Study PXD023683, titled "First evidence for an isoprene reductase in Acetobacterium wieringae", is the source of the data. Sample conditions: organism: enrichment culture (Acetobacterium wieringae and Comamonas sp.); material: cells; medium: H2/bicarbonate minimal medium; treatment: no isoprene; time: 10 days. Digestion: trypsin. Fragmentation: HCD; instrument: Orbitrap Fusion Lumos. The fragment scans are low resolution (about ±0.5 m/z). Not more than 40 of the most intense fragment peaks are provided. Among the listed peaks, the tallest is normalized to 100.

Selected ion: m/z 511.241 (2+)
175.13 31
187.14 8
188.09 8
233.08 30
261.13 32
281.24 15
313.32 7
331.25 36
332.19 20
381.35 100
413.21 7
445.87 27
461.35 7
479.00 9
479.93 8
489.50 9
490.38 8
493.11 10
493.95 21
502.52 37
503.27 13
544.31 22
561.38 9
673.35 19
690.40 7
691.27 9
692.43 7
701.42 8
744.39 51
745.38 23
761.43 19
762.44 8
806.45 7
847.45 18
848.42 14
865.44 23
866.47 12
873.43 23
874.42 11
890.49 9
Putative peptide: MEAETERR
Reliability: 0.99
PTMs: none | Monoisotopic mass: 1020.4658 Da | Share of listed intensity explained: 77% | Backbone bonds with an ion: 6 of 7 | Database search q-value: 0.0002 | Observed mass: 1020.467 Da
Assignments:
175.13 31 y1
187.14 8 ?
188.09 8 ?
233.08 30 a2
261.13 32 b2
281.24 15 y4^2
313.32 7 y2-H2O
331.25 36 y2
332.19 20 b3
381.35 100 y6^2
413.21 7 ?
445.87 27 y7^2
461.35 7 b4
479.00 9 ?
479.93 8 ?
489.50 9 ?
490.38 8 ?
493.11 10 ?
493.95 21 ?
502.52 37 prec-H2O^2
503.27 13 ?
544.31 22 y4-NH3 or b5-H2O
561.38 9 y4
673.35 19 y5-NH3 or b6-H2O
690.40 7 y5
691.27 9 b6
692.43 7 ?
701.42 8 ?
744.39 51 y6-NH3
745.38 23 y6-NH3 13C
761.43 19 y6
762.44 8 y6 13C
806.45 7 ?
847.45 18 b7
848.42 14 ?
865.44 23 ?
866.47 12 ?
873.43 23 y7-NH3
874.42 11 y7-NH3 13C
890.49 9 y7